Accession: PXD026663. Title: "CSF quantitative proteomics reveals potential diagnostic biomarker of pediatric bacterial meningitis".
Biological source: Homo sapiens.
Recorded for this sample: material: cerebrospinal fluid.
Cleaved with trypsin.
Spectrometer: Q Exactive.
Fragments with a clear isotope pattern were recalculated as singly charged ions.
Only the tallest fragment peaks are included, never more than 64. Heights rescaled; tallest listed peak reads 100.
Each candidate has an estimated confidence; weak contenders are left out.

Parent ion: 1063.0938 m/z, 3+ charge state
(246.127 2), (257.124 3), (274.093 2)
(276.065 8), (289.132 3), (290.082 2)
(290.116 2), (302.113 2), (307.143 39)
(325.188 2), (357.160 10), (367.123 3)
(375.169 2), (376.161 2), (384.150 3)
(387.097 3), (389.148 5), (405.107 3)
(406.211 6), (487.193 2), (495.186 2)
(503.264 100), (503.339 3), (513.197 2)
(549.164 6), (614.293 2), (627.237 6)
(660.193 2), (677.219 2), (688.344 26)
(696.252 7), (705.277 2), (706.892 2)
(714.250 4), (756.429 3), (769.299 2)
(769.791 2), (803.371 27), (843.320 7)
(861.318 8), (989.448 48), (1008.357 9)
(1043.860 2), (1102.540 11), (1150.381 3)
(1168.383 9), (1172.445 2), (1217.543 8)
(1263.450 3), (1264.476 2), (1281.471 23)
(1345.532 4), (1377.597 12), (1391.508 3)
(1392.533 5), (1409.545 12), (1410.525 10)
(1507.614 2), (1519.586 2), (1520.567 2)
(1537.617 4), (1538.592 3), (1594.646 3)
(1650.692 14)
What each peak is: 307.143 = y2 | 406.211 = y3 | 503.264 = y4 | 688.344 = y6 | 803.371 = y7 | 989.448 = y8 | 1102.540 = y9 | 1217.543 = y10 | 1377.597 = y11 | 1650.692 = y14 | 714.250 = b6 | 861.318 = b7 | 1008.357 = b8 | 1168.383 = b9 | 1281.471 = b10 | 1409.545 = b11 | 705.277 = b11(2+) | 769.299 = b12(2+) | 289.132 = y2-H2O | 290.116 = y2-NH3 | 614.293 = y5-NH3 | 696.252 = b6-H2O | 843.320 = b7-H2O | 1150.381 = b9-H2O | 1263.450 = b10-H2O | 1345.532 = b11-CH4SO | 1519.586 = b12-H2O | 1520.567 = b12-NH3 | 257.124 = int QQ | 276.065 = int C[+57.0215]D | 290.082 = int EC[+57.0215] | 302.113 = int WD | 325.188 = int QPV | 357.160 = int PVC[+57.0215] | 387.097 = int EC[+57.0215]D-H2O | 389.148 = int C[+57.0215]DI | 405.107 = int EC[+57.0215]D | 487.193 = int WDGQ
Best candidate: EATC[+57.0215]DHFM[+15.9949]C[+57.0215]LQQGSEC[+57.0215]DIWDGQPVC[+57.0215]K
Match confidence: 99%
Chemical formula: C130H195N37O47S5 | Error: -0.4 ppm | Explained intensity: 85% | Bonds covered: 16 of 25 | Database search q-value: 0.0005 | Neutral mass: 3186.260 Da